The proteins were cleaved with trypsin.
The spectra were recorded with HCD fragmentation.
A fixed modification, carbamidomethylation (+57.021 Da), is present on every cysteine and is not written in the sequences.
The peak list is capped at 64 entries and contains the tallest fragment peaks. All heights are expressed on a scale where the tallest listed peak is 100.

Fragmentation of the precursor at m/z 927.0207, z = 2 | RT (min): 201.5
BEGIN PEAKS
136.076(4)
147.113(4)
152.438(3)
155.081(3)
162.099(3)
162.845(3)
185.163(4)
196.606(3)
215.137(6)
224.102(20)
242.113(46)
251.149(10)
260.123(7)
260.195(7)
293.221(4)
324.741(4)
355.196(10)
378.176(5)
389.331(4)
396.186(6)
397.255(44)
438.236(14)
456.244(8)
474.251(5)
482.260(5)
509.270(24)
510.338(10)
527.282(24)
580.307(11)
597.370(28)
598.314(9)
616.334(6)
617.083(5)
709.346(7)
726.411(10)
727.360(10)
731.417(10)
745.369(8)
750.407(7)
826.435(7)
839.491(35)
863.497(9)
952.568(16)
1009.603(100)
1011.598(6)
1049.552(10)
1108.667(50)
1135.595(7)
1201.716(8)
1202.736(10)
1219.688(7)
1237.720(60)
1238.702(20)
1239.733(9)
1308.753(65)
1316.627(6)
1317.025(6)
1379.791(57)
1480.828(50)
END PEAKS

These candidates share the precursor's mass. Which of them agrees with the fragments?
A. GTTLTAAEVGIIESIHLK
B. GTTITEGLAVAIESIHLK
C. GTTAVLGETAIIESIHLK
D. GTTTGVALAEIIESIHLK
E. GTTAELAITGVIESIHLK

A, that is, GTTLTAAEVGIIESIHLK.

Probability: 0.99
Annotated peaks:
147.113  y1
260.195  y2
397.255  y3
510.338  y4
597.370  y5
726.411  y6
839.491  y7
952.568  y8
1009.603  y9
1108.667  y10
1237.720  y11
1308.753  y12
1379.791  y13
1480.828  y14
260.123  b3
474.251  b5
616.334  b7
745.369  b8
1219.688  y11-H2O
242.113  b3-H2O
355.196  b4-H2O
456.244  b5-H2O
527.282  b6-H2O
598.314  b7-H2O
727.360  b8-H2O
826.435  b9-H2O
215.137  internal-TL
251.149  internal-IH